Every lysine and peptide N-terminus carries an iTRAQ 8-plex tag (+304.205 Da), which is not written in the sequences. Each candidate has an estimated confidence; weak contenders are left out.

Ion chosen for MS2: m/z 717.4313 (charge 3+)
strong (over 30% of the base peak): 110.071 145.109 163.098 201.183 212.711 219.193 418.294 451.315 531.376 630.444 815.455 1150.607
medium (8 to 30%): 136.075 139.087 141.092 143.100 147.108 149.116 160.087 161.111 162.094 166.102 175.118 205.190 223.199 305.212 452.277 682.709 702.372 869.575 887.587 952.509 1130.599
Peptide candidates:
1. LLVLSGIPTHLEEAVVR - very high
Elemental formula: C91[13C]7H168N25[15N]O27 | Theoretical neutral mass: 2149.2777 Da | Mass error: -2.6 ppm | Matched intensity: 46% | Precursor neutral mass: 2149.272 Da
Peak assignments: 175.118 [y1] | 702.372 [y6] | 815.455 [y7] | 952.509 [y8] | 1150.607 [y10] | 418.294 [b1] | 531.376 [b2] | 630.444 [b3] | 887.587 [b6] | 869.575 [b6-18] | 110.071 [imm. H] | 305.212 [cleaved tag]

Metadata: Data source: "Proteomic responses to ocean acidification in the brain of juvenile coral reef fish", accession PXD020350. Sample species: Acanthochromis polyacanthus. The sample: material: whole brain; time: juvenile, 5 weeks old; extract: protein, tryptic peptides, SCX fractionated; mixed channels: control and elevated CO2 (short-term, long-term, inter-generational) for sensitive and tolerant parental phenotypes. Proteolytic enzyme: trypsin. For these measurements the instrument was Q Exactive HF.